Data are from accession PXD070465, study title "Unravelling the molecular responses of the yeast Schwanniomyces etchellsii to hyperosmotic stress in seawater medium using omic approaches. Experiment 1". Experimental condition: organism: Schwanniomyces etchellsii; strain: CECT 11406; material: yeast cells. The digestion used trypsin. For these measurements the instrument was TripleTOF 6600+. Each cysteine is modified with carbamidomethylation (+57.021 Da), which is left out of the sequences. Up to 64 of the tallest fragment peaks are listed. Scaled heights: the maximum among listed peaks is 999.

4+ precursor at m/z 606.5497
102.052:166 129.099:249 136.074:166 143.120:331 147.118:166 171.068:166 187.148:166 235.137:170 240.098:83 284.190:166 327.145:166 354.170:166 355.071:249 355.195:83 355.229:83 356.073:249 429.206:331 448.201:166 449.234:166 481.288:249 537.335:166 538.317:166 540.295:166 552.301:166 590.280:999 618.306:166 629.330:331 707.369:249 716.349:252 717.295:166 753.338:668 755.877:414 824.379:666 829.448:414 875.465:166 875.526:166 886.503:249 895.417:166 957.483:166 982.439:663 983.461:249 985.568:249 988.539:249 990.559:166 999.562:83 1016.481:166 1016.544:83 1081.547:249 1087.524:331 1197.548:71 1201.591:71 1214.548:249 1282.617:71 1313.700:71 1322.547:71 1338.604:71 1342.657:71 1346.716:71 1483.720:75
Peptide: KPTPTTETCAIAAVSAAYEQDAK
Certainty: strong
Alternatives: none
Elemental formula: C103H167N27O38S; Intensity explained: 33%; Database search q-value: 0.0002
Fragment assignments: 590.280 -> y5, 753.338 -> y6, 824.379 -> y7, 895.417 -> y8, 982.439 -> y9, 1016.481 -> b9, 1087.524 -> b10, 1342.657 -> b13, 755.877 -> b15-18^2, 136.074 -> imm. Y